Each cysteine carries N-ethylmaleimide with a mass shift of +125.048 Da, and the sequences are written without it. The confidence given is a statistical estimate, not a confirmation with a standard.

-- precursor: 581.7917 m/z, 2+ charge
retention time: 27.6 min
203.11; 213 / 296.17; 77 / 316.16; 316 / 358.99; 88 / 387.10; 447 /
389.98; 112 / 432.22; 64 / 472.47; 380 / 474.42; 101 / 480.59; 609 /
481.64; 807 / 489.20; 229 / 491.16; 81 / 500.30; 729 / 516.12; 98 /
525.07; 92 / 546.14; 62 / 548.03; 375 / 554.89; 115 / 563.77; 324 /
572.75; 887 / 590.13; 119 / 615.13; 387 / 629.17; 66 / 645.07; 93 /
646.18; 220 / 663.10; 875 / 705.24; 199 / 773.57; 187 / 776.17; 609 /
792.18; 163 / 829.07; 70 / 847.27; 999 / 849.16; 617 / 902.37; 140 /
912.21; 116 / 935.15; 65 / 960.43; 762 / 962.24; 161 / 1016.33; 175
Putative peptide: AMIALDGTENK - 99%
Elemental formula: C48H83N13O18S; Calculated monoisotopic mass: 1161.5700 Da; Share of listed intensity explained: 67%; Bond coverage: 10 of 10; Observed mass: 1161.569 Da; Residues whose order the peaks leave open: none
Peak labels: 389.98 y3 | 491.16 y4 | 548.03 y5 | 663.10 y6 | 776.17 y7 | 847.27 y8 | 960.43 y9 | 480.59 y9(2+) | 546.14 y10(2+) | 203.11 b2 | 316.16 b3 | 387.10 b4 | 500.30 b5 | 615.13 b6 | 902.37 b9 | 1016.33 b10 | 645.07 y6-H2O | 646.18 y6-NH3 | 829.07 y8-H2O | 358.99 a4 | 572.75 precursor-H2O(2+)

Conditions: Proteolytic enzyme: trypsin. Instrument: Orbitrap Fusion Lumos; fragmentation: CID. Low-resolution MS/MS; allow 0.5 m/z on fragment masses.